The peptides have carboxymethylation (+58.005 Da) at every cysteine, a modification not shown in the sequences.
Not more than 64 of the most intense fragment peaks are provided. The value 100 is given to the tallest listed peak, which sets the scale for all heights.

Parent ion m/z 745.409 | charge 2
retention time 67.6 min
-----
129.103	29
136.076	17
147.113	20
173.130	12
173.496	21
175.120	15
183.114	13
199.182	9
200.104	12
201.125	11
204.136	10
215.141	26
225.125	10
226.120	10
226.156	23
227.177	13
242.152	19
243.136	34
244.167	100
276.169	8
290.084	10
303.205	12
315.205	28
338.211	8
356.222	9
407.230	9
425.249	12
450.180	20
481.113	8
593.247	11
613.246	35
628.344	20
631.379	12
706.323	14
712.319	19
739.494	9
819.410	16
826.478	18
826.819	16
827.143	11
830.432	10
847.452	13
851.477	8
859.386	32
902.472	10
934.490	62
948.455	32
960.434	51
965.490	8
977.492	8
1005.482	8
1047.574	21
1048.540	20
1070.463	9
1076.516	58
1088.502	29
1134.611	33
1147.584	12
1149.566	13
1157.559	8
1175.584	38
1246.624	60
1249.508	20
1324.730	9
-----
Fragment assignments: 147.11: y1 | 204.14: y2 | 303.21: y3 | 631.38: y6 | 847.45: y8 | 934.49: y9 | 1047.57: y10 | 1134.61: y11 | 243.14: b2 | 356.22: b3 | 129.10: y1-H2O | 830.43: y8-NH3 | 225.13: b2-H2O | 338.21: b3-H2O | 425.25: b4-H2O | 215.14: a2
Proposed sequence: ELLSISSESLQVGK (prob. 99%)
Modified residues: none | Chemical formula: C64H112N16O24 | Cleavages seen: 9 of 13 | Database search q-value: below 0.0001 | Species: Mus musculus | Measured neutral mass: 1488.803 Da | Residues whose order the peaks leave open: E1-L2, S7-E8, S9-Q11

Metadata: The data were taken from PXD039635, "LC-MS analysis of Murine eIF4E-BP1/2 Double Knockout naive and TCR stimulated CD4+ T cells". Taxonomy: Mus musculus. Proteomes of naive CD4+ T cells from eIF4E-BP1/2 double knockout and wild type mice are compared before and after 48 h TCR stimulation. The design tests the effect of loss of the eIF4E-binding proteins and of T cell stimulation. The sample: material: CD4+ T cells. Digested with trypsin. The spectra were recorded on Orbitrap Fusion.